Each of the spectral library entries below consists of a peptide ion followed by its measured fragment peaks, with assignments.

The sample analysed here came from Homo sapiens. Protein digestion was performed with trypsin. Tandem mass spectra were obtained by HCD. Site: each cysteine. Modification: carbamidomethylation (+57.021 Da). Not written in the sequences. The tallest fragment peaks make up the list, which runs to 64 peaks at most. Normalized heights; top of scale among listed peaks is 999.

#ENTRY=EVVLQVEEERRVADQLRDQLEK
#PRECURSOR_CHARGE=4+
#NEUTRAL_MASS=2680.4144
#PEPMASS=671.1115
666.859|999[parent-NH3++++] 666.609|849[parent-H2O++++] 818.441|589[y20+++] 201.123|552[a2] 120.081|495
147.113|380[y1] 129.102|290[y1-H2O] 785.421|278[y19+++] 229.118|250[b2] 130.086|242[y1-NH3]
845.778|240[b21+++] 183.113|147 839.771|124 136.076|122 102.055|116[a1]
747.723|111[y18+++] 614.083|110[y20++++] 742.050|109 515.289|106[y8++] 851.792|99
211.144|98 183.149|96 812.769|95 207.113|95 912.356|95
251.150|94 964.977|94 705.369|92[y17+++ iso1] 159.092|92 826.932|90[b14++]
827.447|90 779.748|89 604.278|89 110.072|88 788.397|87
614.336|87[y20++++ iso1] 722.381|85[b18+++] 234.145|80 542.972|77[y13+++] 211.108|76[b2-H2O]
591.302|76 101.071|76[imm. Q] 223.156|74 690.366|73 775.742|69
836.777|66 882.494|66 802.763|65[b20+++] 130.065|62 258.144|62[y2-H2O]
851.468|61[y21+++] 235.107|60 328.186|58[b3] 817.924|57[b14-H2O++] 705.693|55
964.476|55 881.993|55 724.277|54 251.103|53 765.068|53[b19+++]
713.381|53 717.372|52 705.040|51[y17+++] 260.140|50
Certainty: 99%

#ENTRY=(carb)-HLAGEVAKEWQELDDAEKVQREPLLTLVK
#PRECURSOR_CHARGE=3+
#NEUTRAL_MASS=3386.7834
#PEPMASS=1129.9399
181.072|999[b1] 294.156|917[b2] 251.150|597 365.192|496[b3] 1547.822|490[y27++]
534.229|463 1115.598|455 153.077|425[a1] 551.256|419[b5] 1369.735|415[y23++]
223.155|402 460.312|380[y4] 147.113|368[y1] 1334.216|364[y22++] 633.297|353
246.181|347[y2] 1604.861|318[y28++ iso1] 129.102|290[y1-H2O] 1512.308|289[y26++] 1124.257|278[parent-NH3+++]
508.250|267 1270.170|256[y21++] 1070.249|246 1419.271|235[y24++] 650.324|229[b6]
348.166|227 322.187|224 1205.652|215[y20++] 783.534|200[y7] 1109.920|200
422.214|187[b4] 812.490|184[y14++] 607.320|177 1484.283|175 678.354|165
1624.970|155[y14 iso1] 870.504|153 320.171|152 130.086|151[y1-NH3] 304.176|148
1296.677|146 1004.835|145 1739.998|141[y15 iso1] 573.396|138[y5] 359.264|136[y3]
1503.802|135[y26-NH3++] 1623.972|133[y14] 258.108|133[int(QE)] 405.188|131 506.235|130
249.135|127 870.011|127[y15++] 1118.585|126 1474.781|121[y25-H2O++] 721.364|121[b7]
1604.370|119[y28++] 1097.526|118 1739.003|118[y15] 1550.301|115 704.333|114
1423.893|112[y12] 996.178|112 961.466|110[b9-NH3] 1471.661|108
Certainty: 99%

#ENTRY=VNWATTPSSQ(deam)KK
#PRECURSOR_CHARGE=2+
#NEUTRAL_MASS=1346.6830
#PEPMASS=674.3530
948.497|999[y9] 877.461|982[y8] 1134.578|614[y10] 279.134|527 214.119|521[b2]
776.417|431[y7] 1070.437|378 400.198|363[b3] 567.793|255[y10++] 304.161|232
624.811|202[y11++] 665.835|178[parent-NH3++] 559.280|164[y10-NH3++] 860.400|159 1044.524|158
301.129|85[int(NW)] 959.425|80 665.344|79[parent-H2O++] 942.391|79 275.209|78[y2]
1045.512|75 449.184|72 930.493|70[y9-H2O] 1116.568|68[y10-H2O] 630.314|64
372.165|64[int(NWA)] 657.332|62 273.132|62[int(NW-CO)] 355.173|61 779.322|61
1053.408|61 529.260|60[int(PSSQ(deam)K)] 426.210|53 186.123|52[a2] 197.092|51[b2-NH3]
455.203|50 541.787|49 637.302|47 442.206|47 558.786|46[y10-H2O++]
809.967|46 315.160|46 328.732|41
Certainty: 99%

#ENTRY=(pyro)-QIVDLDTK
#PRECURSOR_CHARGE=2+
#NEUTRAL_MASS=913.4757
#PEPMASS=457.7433
591.297|999[y5] 248.160|553[y2] 197.128|422[a2] 476.270|342[y4] 363.186|301[y3]
690.365|287[y6] 215.102|220[int(VD)] 147.113|115[y1] 129.102|101[y1-H2O] 324.191|90[b3]
439.217|84[b4] 225.123|75[b2] 230.149|74[y2-H2O] 573.286|73[y5-H2O] 129.066|71
229.118|68[int(DL)] 448.254|65 451.260|62 201.123|60[int(DL-CO)] 344.144|58[int(DLD)]
187.107|56[int(VD-CO)] 345.686|53[y6++] 445.191|51[int(DLDT)] 296.196|50[a3] 901.514|45
130.086|45[y1-NH3] 543.303|44 393.211|40 574.281|39 345.179|35[y3-H2O]
494.777|33 169.097|33 672.356|32[y6-H2O] 443.212|32[int(VDLD)] 231.019|31
217.082|31[int(DT)] 185.092|28 157.097|26 145.097|25 173.092|25
173.128|21 268.164|18 187.143|17 232.002|14 454.983|14
700.348|14 169.133|14 155.081|13 411.223|13[a4] 212.139|13
484.768|13 189.086|12[int(DT-CO)] 327.165|12 689.432|11 346.157|11[y3-NH3]
427.182|11 330.165|10[int(LDT)] 143.117|10
Certainty: 99%

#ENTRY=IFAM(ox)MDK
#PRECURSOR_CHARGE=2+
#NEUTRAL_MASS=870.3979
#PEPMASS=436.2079
611.254|999[y5] 758.323|735[y6] 233.165|600[a2] 541.772|564 485.230|419
199.181|301 261.160|285[b2] 120.081|256[imm. F] 547.257|217[y5-CH4SO] 553.324|153
227.176|147 694.325|123[y6-CH4SO] 129.103|121[y1-H2O] 598.312|91 458.274|87
613.251|83 540.216|81[y4] 331.199|79 461.245|74 532.286|74
430.896|73 327.701|70 147.113|70[y1] 393.182|68[y3] 379.665|65[y6++]
649.332|63 197.129|62 574.324|62 554.291|61 185.165|59
136.076|58 200.103|56 733.395|55 476.222|52 497.279|51
654.398|50 456.718|50 175.119|48 496.780|45 201.124|29
262.140|27[y2] 171.150|26 726.362|26 400.467|26 219.080|25[int(AM(ox))]
169.134|23 748.855|23 604.317|23 532.767|22 634.333|22
631.317|22 110.072|22 562.300|21 465.150|20[int(AM(ox)MD)] 682.365|20
171.114|20 609.337|20 660.331|20 191.118|20 462.239|19
496.257|19 446.224|19 625.353|18 120.073|18
Certainty: 90%
Not ruled out: IFAMM(ox)DK - 5%

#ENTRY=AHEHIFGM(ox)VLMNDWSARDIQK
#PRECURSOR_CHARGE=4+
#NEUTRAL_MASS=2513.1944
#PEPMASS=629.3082
120.081|999[imm. F] 470.211|929[b8++] 147.113|768[y1] 475.205|764[b4] 680.792|759
129.103|732[y1-H2O] 682.325|710[y11++] 738.868|562[y12++] 396.693|523[b7++] 159.092|521[imm. W]
302.114|515[int(DW)] 130.087|469[y1-NH3] 130.065|439 588.291|405[b5] 209.103|402[b2]
519.746|394[b9++] 110.072|375[imm. H] 824.408|349 616.805|319[y10++] 102.055|305[imm. E]
560.293|288[a5] 737.334|285 136.076|283 258.145|278[y2-NH3] 101.071|271[imm. Q]
274.120|266[int(WS)] 104.053|252[imm. M] 502.269|252[y8++] 143.118|251 792.377|250[b7]
788.902|246[y13++ iso1] 939.415|243[b8] 613.559|225[parent-CH4SO++++ iso1] 185.165|223[int(VL-CO)] 613.310|220[parent-CH4SO++++]
424.214|210 338.145|208[b3] 505.750|202 754.332|200 217.137|196
788.404|188[y13++] 817.460|180[y7] 275.172|171[y2] 215.140|170 267.109|170[int(HE)]
213.161|169[int(VL)] 1003.540|169[y8] 354.186|167 240.135|165 415.198|163
735.358|156[b6] 501.264|155 447.209|153[a4] 690.320|150[b12-NH3++] 201.124|149
646.310|145 169.133|144 747.351|144[b19+++] 794.385|143 1038.485|143[b9]
923.426|141 888.924|141 388.257|140[y3] 199.180|139
Certainty: 99%